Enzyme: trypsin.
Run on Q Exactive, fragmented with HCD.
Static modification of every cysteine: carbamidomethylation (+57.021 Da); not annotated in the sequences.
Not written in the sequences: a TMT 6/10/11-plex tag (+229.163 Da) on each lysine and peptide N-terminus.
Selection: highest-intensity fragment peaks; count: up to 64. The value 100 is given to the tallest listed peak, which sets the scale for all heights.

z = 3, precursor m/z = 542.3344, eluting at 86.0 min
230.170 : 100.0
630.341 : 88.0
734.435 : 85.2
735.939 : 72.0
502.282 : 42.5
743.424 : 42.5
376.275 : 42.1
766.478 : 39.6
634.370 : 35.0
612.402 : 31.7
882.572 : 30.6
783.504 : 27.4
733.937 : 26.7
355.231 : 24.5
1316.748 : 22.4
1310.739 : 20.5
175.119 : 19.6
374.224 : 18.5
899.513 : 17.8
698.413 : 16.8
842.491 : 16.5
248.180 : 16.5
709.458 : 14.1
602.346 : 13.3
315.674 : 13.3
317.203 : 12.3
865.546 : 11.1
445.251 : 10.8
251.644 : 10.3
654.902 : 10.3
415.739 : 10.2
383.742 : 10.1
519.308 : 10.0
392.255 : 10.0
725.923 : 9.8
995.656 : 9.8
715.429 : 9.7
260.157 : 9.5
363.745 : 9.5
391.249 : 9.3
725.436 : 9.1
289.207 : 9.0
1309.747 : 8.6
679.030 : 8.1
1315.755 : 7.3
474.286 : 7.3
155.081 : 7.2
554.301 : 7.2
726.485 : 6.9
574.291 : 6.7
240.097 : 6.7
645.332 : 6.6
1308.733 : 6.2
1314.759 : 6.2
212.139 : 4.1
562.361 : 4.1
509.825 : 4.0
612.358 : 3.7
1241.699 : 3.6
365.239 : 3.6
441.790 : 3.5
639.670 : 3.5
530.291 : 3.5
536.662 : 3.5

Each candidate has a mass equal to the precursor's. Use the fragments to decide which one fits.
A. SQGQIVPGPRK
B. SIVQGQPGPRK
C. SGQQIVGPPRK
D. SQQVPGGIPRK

Option C, SGQQIVGPPRK. Looking at matched b and y ions, we get 13 for A, 6 for B, 17 for C and 3 for D.

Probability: 99%
Peak annotations: 155.08: internal GP | 230.17: intact tag | 289.21: a1 | 317.20: b1 | 355.23: y4-NH3^2+ | 363.75: y4^2+ | 374.22: b2 | 376.28: y1 | 383.74: y5-NH3^2+ | 392.26: y5^2+ | 441.79: y6^2+ | 474.29: a3 | 502.28: b3 | 536.66: precursor-NH3^3+ | 562.36: y8^2+ | 602.35: a4 | 612.40: y3-NH3 | 630.34: b4 | 654.90: y10^2+ | 709.46: y4-NH3 | 715.43: a5 | 726.49: y4 | 743.42: b5 | 766.48: y5-NH3 | 783.50: y5 | 842.49: b6 | 865.55: y6-NH3 | 882.57: y6 | 899.51: b7 | 995.66: y7